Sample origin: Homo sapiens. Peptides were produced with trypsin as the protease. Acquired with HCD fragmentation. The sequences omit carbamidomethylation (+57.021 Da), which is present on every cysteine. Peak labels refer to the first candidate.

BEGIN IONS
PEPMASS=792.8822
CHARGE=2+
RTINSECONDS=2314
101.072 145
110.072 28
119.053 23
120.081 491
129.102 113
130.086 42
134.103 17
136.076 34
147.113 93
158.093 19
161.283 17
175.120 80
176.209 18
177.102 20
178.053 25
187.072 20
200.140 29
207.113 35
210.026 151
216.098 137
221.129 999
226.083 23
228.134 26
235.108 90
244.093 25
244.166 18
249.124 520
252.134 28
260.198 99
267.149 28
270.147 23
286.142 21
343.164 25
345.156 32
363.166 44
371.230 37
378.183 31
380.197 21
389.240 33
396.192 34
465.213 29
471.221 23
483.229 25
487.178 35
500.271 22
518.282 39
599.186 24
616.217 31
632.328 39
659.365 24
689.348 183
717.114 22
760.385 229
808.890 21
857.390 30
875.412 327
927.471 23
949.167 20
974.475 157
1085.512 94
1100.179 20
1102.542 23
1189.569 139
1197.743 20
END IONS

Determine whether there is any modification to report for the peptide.
None to report.

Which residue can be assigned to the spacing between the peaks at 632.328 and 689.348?
gap=57.020; residue=glycine (G); residue mass=57.021

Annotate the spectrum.
147.113 → y1+
260.198 → y2+
389.240 → y3+
518.282 → y4+
632.328 → y5+
689.348 → y6+
760.385 → y7+
875.412 → y8+
974.475 → y9+
1102.542 → y10+
1189.569 → y11+
249.124 → b2+
396.192 → b3+
483.229 → b4+
129.102 → y1-H2O+
130.086 → y1-NH3+
371.230 → y3-H2O+
500.271 → y4-H2O+
1085.512 → y10-NH3+
378.183 → b3-H2O+
465.213 → b4-H2O+
221.129 → a2+
187.072 → int. DA
200.140 → int. QV-CO
207.113 → int. FS-CO
216.098 → int. SQ
226.083 → int. NE-H2O
228.134 → int. QV
235.108 → int. FS
244.093 → int. NE
286.142 → int. VDA
343.164 → int. QVD
345.156 → int. FSQ-H2O
363.166 → int. FSQ
101.072 → imm Q
120.081 → imm F

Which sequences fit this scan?
TFFSQVDAGNEELK (near certain, 99%)

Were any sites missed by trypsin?
No, none.

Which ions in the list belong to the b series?
b2, b3 and b4.